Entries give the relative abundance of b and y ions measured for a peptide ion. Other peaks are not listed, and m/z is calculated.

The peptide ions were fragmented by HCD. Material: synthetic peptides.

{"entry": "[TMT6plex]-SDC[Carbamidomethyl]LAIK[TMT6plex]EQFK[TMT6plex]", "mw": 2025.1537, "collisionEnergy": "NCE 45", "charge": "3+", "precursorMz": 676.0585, "mass": [317.202,376.276,432.229,523.344,569.355,592.260,623.865,625.897,651.403,661.416,688.386,705.344,752.416,776.381,780.445,797.973,889.465,1137.703,1250.787], "RelativeIntensity": [0.22,0.48,0.96,0.35,0.04,0.76,0.05,0.02,0.25,0.04,0.03,0.69,0.04,1.00,0.29,0.03,0.31,0.06,0.02], "ann": ["b1","y1","b2","y2","y5++","b3","b7++","y6++","y3","y7++","b8++","b4","b9++","b5","y4","y9++","b6","y5","y6"]}

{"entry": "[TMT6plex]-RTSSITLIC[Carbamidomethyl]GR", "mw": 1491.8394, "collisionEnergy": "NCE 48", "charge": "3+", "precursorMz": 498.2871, "mass": [175.119,193.639,232.140,287.679,331.195,386.271,387.737,392.171,438.261,460.255,494.803,505.255,574.351,618.339,661.383,719.387,774.467,832.471,875.515,919.503], "RelativeIntensity": [1.00,0.12,0.29,0.07,0.35,0.13,0.19,0.75,0.47,0.04,0.13,0.71,0.08,0.43,0.17,0.46,0.09,0.10,0.13,0.04], "ann": ["y1","b1++","y2","b3++","b4++","b1","b5++","y3","b6++","y8++","b7++","y4","b3","y5","b4","y6","b5","y7","b6","y8"]}

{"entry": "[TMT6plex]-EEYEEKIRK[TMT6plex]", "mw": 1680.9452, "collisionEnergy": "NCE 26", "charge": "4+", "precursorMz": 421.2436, "mass": [301.538,323.234,344.552,359.213,376.276,387.282,398.906,436.233,451.803,488.255,516.324,597.856,651.319,780.361], "RelativeIntensity": [0.11,0.07,0.07,0.18,0.28,0.28,0.48,0.07,1.00,0.87,0.91,0.15,0.35,0.14], "ann": ["y5+++","y3++","y6+++","b1","y1","y4++","y7+++","b8+++","y5++","b2","y6++","y7++","b3","b4"]}

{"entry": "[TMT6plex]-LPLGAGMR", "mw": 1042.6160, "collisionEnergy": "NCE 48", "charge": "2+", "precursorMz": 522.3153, "mass": [175.119,343.254,363.181,434.218,440.307,491.239,553.391,604.324,610.413,681.450,701.376,738.471], "RelativeIntensity": [0.83,1.00,0.09,0.07,0.11,0.23,0.10,0.17,0.26,0.08,0.65,0.11], "ann": ["y1","b1","y3","y4","b2","y5","b3","y6","b4","b5","y7","b6"]}

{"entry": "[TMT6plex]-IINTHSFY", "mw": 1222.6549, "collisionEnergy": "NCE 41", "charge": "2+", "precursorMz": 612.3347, "mass": [182.081,329.150,343.254,404.748,448.264,456.338,521.798,570.381,671.429,808.488], "RelativeIntensity": [0.04,0.03,0.38,0.08,0.15,0.39,0.02,1.00,0.96,0.02], "ann": ["y1","y2","b1","b5++","b6++","b2","b7++","b3","b4","b5"]}